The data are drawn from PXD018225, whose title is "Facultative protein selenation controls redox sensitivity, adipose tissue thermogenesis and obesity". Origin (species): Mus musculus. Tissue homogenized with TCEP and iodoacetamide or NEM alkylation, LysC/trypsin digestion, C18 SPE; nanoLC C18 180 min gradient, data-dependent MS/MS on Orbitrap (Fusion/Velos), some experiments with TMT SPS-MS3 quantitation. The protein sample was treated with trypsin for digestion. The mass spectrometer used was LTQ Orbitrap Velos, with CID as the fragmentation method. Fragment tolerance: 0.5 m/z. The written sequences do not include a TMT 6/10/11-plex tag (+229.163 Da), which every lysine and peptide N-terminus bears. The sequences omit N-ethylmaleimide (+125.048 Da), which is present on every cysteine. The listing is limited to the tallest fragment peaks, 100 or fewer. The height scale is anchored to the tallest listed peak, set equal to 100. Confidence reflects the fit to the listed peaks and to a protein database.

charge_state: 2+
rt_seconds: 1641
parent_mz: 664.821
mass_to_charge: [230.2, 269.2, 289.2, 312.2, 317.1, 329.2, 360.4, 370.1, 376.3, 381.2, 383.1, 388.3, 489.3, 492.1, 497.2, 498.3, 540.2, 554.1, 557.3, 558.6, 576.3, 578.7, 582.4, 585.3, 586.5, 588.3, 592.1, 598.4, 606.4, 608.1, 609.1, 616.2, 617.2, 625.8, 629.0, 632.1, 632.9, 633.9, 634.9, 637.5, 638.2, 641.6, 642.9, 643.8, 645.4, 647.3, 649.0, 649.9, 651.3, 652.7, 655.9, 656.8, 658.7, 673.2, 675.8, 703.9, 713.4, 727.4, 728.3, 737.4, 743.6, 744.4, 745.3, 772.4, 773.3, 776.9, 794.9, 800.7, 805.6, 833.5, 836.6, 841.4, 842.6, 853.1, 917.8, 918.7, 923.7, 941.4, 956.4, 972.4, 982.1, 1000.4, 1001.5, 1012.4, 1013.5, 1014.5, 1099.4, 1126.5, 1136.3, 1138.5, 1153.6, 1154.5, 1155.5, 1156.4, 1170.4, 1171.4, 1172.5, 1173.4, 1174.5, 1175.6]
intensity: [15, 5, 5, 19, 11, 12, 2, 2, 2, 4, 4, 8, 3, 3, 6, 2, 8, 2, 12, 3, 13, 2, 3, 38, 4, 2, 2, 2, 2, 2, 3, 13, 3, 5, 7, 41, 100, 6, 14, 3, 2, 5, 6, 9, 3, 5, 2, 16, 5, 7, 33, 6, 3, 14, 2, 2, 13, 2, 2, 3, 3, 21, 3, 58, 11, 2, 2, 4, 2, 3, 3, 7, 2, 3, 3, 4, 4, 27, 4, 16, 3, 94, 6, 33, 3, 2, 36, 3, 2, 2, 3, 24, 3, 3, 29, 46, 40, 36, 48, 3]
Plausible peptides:
  SACGVCPGR	99%
PTMs: only the fixed ones | Calculated monoisotopic mass: 1327.6216 Da | Bonds covered: 7 of 8 | Order not fixed by the main ion series: P7-G8
Assignments: 329.2 is y3 | 557.3 is y4 | 713.4 is y6 | 941.4 is y7 | 1012.4 is y8 | 317.1 is b1 | 388.3 is b2 | 616.2 is b3 | 673.2 is b4 | 772.4 is b5 | 1000.4 is b6 | 1154.5 is b8 | 312.2 is y3-NH3 | 540.2 is y4-NH3 | 370.1 is b2-H2O | 289.2 is a1 | 588.3 is a3 | 972.4 is a6 | 1126.5 is a8 | 655.9 is prec-H2O^2 | 617.2 is b3 isotope | 773.3 is b5 isotope | 1001.5 is b6 isotope | 1013.5 is y8 isotope | 1155.5 is b8 isotope